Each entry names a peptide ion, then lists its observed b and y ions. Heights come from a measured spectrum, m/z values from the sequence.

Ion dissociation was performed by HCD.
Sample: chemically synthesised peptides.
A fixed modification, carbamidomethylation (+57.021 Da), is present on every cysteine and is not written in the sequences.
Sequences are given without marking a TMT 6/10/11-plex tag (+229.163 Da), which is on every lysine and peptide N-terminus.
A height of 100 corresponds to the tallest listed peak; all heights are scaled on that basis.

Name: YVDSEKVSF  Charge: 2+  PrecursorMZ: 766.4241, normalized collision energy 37
(166.086 1) "y1"
(253.118 2) "y2"
(393.234 70) "b1"
(492.302 28) "b2"
(590.834 60) "b6^2+"
(607.329 100) "b3"
(640.369 31) "b7^2+"
(683.885 21) "b8^2+"
(694.361 16) "b4"
(709.445 27) "y4"
(823.404 35) "b5"
(838.487 6) "y5"
(925.519 46) "y6"
(1040.546 22) "y7"
(1139.615 24) "y8"

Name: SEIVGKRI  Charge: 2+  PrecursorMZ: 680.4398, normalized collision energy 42
(288.203 11) "y2"
(317.202 34) "b1"
(401.279 10) "y5^2+"
(446.245 100) "b2"
(457.821 13) "y6^2+"
(536.842 14) "b6^2+"
(559.329 61) "b3"
(614.893 41) "b7^2+"
(658.397 37) "b4"
(702.482 17) "y4"
(715.419 9) "b5"
(801.551 25) "y5"
(914.635 28) "y6"
(1043.677 13) "y7"

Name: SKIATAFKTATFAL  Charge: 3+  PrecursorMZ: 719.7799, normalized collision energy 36
(132.102 32) "y1"
(203.139 43) "y2"
(317.202 14) "b1"
(337.734 39) "b2^2+"
(350.207 7) "y3"
(394.276 71) "b3^2+"
(429.794 100) "b4^2+"
(480.318 71) "b5^2+"
(515.837 68) "b6^2+"
(589.371 43) "b7^2+"
(674.460 11) "b2"
(768.000 36) "b8^2+"
(787.544 11) "b3"
(818.524 32) "b9^2+"
(854.042 39) "b10^2+"
(858.581 11) "b4"
(904.566 46) "b11^2+"
(921.069 7) "y13^2+"
(959.629 7) "b5"
(978.100 21) "b12^2+"
(980.598 14) "y7"
(1013.619 7) "b13^2+"
(1030.666 7) "b6"
(1127.666 14) "y8"
(1177.734 11) "b7"
(1198.703 7) "y9"
(1299.751 11) "y10"
(1370.788 11) "y11"

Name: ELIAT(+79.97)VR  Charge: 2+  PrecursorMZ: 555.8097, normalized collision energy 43
(175.119 100) "y1"
(274.187 26) "y2"
(359.213 58) "b1"
(472.297 65) "b2"
(585.381 44) "b3"
(656.418 18) "b4"

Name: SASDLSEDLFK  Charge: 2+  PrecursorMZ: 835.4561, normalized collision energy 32
(317.202 26) "b1"
(376.276 54) "y1"
(388.239 22) "b2"
(475.271 13) "b3"
(523.344 32) "y2"
(590.298 100) "b4"
(636.428 74) "y3"
(703.382 23) "b5"
(751.455 21) "y4"
(790.414 14) "b6"
(880.498 11) "y5"
(919.457 15) "b7"
(967.530 23) "y6"
(1034.484 69) "b8"
(1080.614 37) "y7"
(1147.568 19) "b9"
(1195.641 7) "y8"
(1282.673 12) "y9"
(1294.636 14) "b10"
(1353.710 10) "y10"

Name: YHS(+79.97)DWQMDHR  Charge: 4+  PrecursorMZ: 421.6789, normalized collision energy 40
(156.593 11) "y2^2+"
(175.119 53) "y1"
(214.106 2) "y3^2+"
(265.650 9) "b2^2+"
(312.178 100) "y2"
(349.149 2) "b3^2+"
(393.234 33) "b1"
(406.663 9) "b4^2+"
(427.205 12) "y3"
(530.292 10) "b2"
(558.245 6) "y4"
(686.304 2) "y5"
(812.318 1) "b4"

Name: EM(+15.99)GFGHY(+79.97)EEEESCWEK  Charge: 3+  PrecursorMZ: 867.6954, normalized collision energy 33
(359.213 10) "b1"
(376.276 100) "y1"
(426.218 5) "y4^2+"
(452.713 59) "b6^2+"
(505.318 95) "y2"
(506.248 4) "b2"
(534.255 6) "y6^2+"
(574.228 64) "b7^2+"
(598.776 6) "y7^2+"
(638.749 60) "b8^2+"
(663.298 6) "y8^2+"
(691.398 72) "y3"
(703.270 57) "b9^2+"
(710.338 19) "b4"
(727.819 5) "y9^2+"
(767.360 27) "b5"
(767.792 62) "b10^2+"
(832.313 64) "b11^2+"
(851.428 58) "y4"
(875.829 13) "b12^2+"
(904.418 19) "b6"
(938.460 83) "y5"
(946.374 13) "y12^2+"
(1067.503 35) "y6"
(1196.546 28) "y7"
(1325.588 17) "y8"
(1454.631 12) "y9"